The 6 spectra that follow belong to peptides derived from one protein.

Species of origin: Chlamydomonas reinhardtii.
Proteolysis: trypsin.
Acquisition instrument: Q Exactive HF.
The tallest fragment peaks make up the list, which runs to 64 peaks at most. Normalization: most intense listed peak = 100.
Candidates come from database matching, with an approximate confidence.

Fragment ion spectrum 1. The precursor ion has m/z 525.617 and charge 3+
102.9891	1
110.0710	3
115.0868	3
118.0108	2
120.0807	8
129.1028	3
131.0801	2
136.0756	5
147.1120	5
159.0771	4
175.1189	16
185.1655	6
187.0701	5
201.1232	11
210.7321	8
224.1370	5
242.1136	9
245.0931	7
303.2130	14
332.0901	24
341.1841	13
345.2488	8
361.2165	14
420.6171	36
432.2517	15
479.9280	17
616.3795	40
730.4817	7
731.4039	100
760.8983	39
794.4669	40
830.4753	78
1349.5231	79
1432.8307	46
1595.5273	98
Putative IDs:
* ASTVADSIVDALEKR | 99%
Fragment matches:
175.12 y1
303.21 y2
432.25 y3
616.38 y5
731.40 y6
830.48 y7
159.08 b2
242.11 b3-H2O
341.18 b4-H2O
131.08 a2

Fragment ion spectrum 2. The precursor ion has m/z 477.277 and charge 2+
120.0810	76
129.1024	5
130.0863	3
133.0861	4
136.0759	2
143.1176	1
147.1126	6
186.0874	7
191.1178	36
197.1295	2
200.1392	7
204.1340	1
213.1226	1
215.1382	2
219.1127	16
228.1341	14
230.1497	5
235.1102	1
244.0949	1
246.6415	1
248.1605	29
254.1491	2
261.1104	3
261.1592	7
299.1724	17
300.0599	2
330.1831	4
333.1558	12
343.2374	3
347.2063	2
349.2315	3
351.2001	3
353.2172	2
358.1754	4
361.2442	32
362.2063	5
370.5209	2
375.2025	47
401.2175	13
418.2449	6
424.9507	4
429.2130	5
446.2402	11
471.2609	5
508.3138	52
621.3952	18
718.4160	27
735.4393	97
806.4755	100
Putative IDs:
* FANLFLTK | 99%
Fragment matches:
147.11 y1
248.16 y2
361.24 y3
508.31 y4
621.40 y5
735.44 y6
806.48 y7
219.11 b2
333.16 b3
446.24 b4
129.10 y1-H2O
130.09 y1-NH3
230.15 y2-H2O
343.24 y3-H2O
718.42 y6-NH3
429.21 b4-NH3
191.12 a2
418.24 a4
186.09 AN internal
197.13 LT-H2O internal
200.14 NL-CO internal
215.14 LT internal
228.13 NL internal
261.16 LF internal
299.17 ANL internal
362.21 FLT internal
375.20 NLF internal
120.08 imm F

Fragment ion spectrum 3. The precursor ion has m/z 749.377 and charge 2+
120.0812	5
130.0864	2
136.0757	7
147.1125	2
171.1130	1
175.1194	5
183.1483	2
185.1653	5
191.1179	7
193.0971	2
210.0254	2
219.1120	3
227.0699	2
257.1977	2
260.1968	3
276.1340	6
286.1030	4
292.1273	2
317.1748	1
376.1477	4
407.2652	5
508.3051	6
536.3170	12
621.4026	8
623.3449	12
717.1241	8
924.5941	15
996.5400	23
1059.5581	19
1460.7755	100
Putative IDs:
* AFGYYQM[Oxidation]ITFLK | 99%
Fragment matches:
147.11 y1
260.20 y2
407.27 y3
508.31 y4
621.40 y5
1059.56 y8
219.11 b2
276.13 b3
130.09 y1-NH3
191.12 a2
120.08 imm F
136.08 imm Y

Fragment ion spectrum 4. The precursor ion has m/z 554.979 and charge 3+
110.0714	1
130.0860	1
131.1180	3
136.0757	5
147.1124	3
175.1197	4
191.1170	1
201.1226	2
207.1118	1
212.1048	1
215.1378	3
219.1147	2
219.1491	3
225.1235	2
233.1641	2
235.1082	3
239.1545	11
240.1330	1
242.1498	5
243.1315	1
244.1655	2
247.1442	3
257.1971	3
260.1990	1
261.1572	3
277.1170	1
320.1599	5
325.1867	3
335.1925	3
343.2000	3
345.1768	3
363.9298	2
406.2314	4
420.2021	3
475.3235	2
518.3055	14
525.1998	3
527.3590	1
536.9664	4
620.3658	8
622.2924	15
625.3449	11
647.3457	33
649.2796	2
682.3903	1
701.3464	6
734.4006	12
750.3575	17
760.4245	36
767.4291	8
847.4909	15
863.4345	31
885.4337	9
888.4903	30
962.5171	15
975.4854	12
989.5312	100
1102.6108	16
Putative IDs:
* LQTAFLTQIESQRK | 99%
Fragment matches:
147.11 y1
518.31 y4
647.35 y5
760.42 y6
888.49 y7
989.53 y8
1102.61 y9
625.34 y10^2+
242.15 b2
343.20 b3
130.09 y1-NH3
225.12 b2-NH3
325.19 b3-H2O
215.14 LT internal
233.16 FL-CO internal
243.13 IE internal
261.16 FL internal
320.16 TAF internal

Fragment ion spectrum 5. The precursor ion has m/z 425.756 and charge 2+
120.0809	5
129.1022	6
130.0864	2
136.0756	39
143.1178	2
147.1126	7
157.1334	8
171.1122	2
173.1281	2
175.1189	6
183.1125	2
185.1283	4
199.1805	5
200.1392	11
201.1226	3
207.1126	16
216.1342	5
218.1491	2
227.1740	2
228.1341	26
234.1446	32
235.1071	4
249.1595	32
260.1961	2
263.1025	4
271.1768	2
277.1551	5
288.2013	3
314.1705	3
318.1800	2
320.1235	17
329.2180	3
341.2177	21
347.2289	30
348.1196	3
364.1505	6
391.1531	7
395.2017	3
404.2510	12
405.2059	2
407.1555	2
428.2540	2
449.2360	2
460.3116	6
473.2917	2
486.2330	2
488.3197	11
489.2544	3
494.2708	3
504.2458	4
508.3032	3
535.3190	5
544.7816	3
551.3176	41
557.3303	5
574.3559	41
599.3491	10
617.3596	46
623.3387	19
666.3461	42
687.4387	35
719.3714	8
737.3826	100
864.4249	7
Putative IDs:
* YLNIISK | 99%
Fragment matches:
147.11 y1
234.14 y2
347.23 y3
460.31 y4
574.36 y5
687.44 y6
277.16 b2
617.36 b5
129.10 y1-H2O
130.09 y1-NH3
216.13 y2-H2O
329.22 y3-H2O
557.33 y5-NH3
599.35 b5-H2O
249.16 a2
341.22 LNI internal
136.08 imm Y

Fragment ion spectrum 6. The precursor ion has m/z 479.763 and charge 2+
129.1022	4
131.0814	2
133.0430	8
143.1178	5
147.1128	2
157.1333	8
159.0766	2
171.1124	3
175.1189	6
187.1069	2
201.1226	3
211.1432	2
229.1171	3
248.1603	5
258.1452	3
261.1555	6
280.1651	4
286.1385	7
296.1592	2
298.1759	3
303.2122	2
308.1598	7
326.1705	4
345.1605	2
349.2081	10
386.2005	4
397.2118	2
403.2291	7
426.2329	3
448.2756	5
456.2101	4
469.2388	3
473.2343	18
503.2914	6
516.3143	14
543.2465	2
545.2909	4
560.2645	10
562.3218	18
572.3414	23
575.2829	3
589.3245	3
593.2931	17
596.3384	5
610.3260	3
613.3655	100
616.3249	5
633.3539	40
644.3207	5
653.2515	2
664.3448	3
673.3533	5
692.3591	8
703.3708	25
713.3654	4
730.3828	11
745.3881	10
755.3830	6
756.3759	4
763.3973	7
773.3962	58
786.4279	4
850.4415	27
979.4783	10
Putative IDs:
* [Gln->pyro-Glu]-QTIANVTTK | 99%
Fragment matches:
147.11 y1
248.16 y2
349.21 y3
448.28 y4
562.32 y5
633.35 y6
326.17 b3
397.21 b4
610.33 b6
129.10 y1-H2O
545.29 y5-NH3
616.32 y6-NH3
308.16 b3-H2O
593.29 b6-NH3
298.18 a3
386.20 ANVT internal
Probable second peptide in the scan: ALC[Carbamidomethyl]PIVER (2+, m/z 479.26): y1 175.12, b3 345.16, y3 403.23, y4 516.31, y5 613.37, y6 773.40

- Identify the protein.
  Small ribosomal subunit protein uS3c (rps3, Q08365).

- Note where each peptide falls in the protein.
  YLNIISK (221-227), FANLFLTK (290-297), AFGYYQMITFLK (394-405), QTIANVTTK (417-425), LQTAFLTQIESQRK (571-584), ASTVADSIVDALEKR (612-626).

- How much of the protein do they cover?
  9% coverage, from 65 of 712 residues.